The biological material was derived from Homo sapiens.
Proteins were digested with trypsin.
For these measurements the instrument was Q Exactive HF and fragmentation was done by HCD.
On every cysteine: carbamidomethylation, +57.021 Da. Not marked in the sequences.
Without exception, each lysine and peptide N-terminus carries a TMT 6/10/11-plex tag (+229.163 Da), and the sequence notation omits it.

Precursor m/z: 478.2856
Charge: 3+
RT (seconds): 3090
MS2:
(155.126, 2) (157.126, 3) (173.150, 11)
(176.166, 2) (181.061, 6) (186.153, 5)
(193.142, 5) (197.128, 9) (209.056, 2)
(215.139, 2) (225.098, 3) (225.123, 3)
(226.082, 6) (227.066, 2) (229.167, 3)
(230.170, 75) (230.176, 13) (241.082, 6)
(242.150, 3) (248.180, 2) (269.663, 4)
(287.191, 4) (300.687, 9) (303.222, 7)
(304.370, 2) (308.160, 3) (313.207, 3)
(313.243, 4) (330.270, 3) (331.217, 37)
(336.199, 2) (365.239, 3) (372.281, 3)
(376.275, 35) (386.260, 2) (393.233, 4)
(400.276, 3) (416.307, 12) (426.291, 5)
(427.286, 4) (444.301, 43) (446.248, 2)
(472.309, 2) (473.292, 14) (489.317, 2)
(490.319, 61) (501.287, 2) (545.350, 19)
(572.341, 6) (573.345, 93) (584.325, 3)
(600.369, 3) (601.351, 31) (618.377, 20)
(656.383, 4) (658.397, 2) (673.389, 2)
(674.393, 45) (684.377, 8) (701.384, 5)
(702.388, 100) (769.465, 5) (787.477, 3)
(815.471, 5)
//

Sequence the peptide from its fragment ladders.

The neutral mass calculated from the precursor m/z 478.2856 and charge 3+ is 1431.835 Da.

y ions: C-terminus first, starting mass water plus a proton (19.018):
y1 376.275: +357.257 = K(+229.16)
y2 490.319: +114.044 = N
y3 618.377: +128.058 = Q
Mass difference, last y ion to MH+: 814.47 = an unresolved gap

Reading from the N-terminal end, the b series starts at a proton (1.007):
b1 331.217: +330.210 = T with the terminal +229.16
b2 444.301: +113.084 = L/I
b3 573.345: +129.044 = E
b4 702.388: +129.043 = E
b5 815.471: +113.083 = L/I
Spacing between the final b ion and MH+ minus water: 599.36 = an unresolved gap

Match = TIEELQNK, mass (calc.) = 1431.834 Da. These steps cannot tell L from I.

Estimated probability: 99%
What each peak is:
230.17	whole tag
242.15	LQ internal
303.22	a1
331.22	b1
376.28	y1
416.31	a2
426.29	b2-H2O
444.30	b2
472.31	y2-H2O
473.29	y2-NH3
490.32	y2
545.35	a3
573.35	b3
600.37	y3-H2O
601.35	y3-NH3
618.38	y3
674.39	a4
684.38	b4-H2O
702.39	b4
787.48	a5
815.47	b5